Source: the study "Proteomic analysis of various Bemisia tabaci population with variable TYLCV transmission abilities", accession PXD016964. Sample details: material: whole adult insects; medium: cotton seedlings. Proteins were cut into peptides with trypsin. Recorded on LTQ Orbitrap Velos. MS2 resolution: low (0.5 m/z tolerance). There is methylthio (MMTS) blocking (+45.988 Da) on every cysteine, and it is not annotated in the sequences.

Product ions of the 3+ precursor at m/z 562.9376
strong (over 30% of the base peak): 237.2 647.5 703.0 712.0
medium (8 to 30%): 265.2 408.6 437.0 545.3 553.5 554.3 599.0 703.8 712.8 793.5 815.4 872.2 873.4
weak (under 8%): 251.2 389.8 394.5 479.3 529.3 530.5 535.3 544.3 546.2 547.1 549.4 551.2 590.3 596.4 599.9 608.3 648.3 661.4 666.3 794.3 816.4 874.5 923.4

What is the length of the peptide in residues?
15 amino acid residues.

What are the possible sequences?
TYEPHEDPGVQSVTK
Match confidence: 99%

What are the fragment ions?
712.0 (y13(2+)), 703.0 (y13-H2O(2+)), 647.5 (y12(2+)), 237.2 (a2), 599.0 (y11(2+)), 793.5 (y14(2+)), 408.6 (y8(2+)), 815.4 (y8), 545.3 (y5-NH3), 265.2 (b2), 437.0 (b7(2+)), 872.2 (b7), 544.3 (y5-H2O), 816.4 (y8 M+1), 546.2 (y5-NH3 M+1), 661.4 (y6)

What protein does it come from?
Transaldolase (BEMITA_LOCUS5308, A0A7S5HG88), residues 205 to 219.